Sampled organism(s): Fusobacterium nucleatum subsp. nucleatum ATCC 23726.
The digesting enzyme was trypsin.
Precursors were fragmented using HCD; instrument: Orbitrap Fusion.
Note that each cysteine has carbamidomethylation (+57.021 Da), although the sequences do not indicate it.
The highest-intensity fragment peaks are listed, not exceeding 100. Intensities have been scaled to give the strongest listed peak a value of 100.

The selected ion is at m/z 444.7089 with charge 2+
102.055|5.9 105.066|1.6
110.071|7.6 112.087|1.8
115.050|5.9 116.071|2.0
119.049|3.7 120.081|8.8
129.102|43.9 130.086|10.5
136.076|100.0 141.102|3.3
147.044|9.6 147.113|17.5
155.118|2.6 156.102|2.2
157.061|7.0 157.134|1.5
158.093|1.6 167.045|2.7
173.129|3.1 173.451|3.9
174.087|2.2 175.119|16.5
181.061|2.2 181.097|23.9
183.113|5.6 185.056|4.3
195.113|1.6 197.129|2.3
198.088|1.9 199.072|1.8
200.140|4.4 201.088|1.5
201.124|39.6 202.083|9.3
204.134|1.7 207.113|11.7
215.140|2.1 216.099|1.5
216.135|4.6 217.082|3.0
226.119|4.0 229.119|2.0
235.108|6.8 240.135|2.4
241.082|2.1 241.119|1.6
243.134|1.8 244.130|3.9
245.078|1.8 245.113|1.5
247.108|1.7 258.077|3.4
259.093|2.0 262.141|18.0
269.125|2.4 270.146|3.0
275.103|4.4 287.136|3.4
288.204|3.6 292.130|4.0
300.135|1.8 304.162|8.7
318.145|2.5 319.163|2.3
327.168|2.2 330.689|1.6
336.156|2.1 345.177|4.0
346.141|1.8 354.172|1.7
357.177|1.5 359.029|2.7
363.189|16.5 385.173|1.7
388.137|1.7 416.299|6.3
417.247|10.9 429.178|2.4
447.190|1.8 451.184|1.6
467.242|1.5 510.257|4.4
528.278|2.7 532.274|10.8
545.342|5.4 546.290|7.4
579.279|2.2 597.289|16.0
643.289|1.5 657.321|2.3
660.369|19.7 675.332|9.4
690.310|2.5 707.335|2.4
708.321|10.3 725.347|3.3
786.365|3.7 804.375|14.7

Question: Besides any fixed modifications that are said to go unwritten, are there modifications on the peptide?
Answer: None.

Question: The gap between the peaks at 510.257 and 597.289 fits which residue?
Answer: The gap comes to 87.032. The residue that fits is serine (S), residue mass 87.032.

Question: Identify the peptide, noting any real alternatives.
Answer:
- YQSFTDK [0.99]

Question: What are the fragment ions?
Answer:
mz,ion
147.113,y1
262.141,y2
363.189,y3
510.257,y4
597.289,y5
725.347,y6
292.130,b2
129.102,y1-H2O
130.086,y1-NH3
244.130,y2-H2O
245.113,y2-NH3
345.177,y3-H2O
579.279,y5-H2O
707.335,y6-H2O
708.321,y6-NH3
354.172,y6-H2O++
275.103,b2-NH3
318.145,internal SFT-H2O
336.156,internal SFT
451.184,internal SFTD
120.081,F immonium
136.076,Y immonium
Apparently also in the isolation window: SNLSKEEEIER (3+, m/z 445.23): y1 175.119, b2 202.083, y2 304.162, y3 417.247, y4 546.290, y5 675.332, y6 804.375